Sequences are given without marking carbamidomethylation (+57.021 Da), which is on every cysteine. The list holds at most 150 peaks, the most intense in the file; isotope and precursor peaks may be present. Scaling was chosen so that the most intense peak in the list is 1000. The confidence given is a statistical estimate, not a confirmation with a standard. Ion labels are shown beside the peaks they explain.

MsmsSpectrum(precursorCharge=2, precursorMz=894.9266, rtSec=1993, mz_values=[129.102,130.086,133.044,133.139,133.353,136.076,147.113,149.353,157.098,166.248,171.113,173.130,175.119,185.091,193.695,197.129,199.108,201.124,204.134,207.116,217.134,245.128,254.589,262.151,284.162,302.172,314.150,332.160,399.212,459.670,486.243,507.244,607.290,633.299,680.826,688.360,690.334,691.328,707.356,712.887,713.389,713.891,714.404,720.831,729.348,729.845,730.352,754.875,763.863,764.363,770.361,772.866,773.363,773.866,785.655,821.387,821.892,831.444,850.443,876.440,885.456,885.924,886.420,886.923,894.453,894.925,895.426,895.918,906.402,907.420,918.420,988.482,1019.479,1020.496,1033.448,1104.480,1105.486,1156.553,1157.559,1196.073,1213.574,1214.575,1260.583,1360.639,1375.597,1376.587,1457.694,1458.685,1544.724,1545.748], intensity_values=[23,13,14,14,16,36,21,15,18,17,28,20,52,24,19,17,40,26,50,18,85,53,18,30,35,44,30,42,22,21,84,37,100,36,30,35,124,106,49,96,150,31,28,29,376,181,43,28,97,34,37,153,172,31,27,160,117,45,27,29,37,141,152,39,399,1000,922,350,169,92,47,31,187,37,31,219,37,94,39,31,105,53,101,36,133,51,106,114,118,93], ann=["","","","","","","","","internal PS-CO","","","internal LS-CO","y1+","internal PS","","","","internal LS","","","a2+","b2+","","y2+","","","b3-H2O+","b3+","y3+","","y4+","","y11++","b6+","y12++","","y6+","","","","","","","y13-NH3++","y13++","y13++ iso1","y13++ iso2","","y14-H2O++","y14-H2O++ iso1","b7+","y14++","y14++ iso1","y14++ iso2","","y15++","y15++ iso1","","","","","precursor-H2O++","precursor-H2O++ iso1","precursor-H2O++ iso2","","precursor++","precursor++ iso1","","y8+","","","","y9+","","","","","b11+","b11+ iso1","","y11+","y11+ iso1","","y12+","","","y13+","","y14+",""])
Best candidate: FPSPFGHLSEGFSHSR
Match probability: 0.99
Lower-ranked matches: none
PTMs: none | Monoisotopic mass: 1787.8380 Da | Share of listed intensity explained: 65% | From protein: Sequestosome-1 (SQSTM1, Q13501) | Position in protein: 168-183 | Stretches of unproven order: S9-E10

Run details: The sample was taken from Homo sapiens. Experimental condition: run type: fraction series; strain: MHCC97H; material: cells; health: hepatocellular carcinoma; method: Q Exactive, data-dependent LC-MS/MS; fraction: fraction 17. The method of fragmentation was HCD.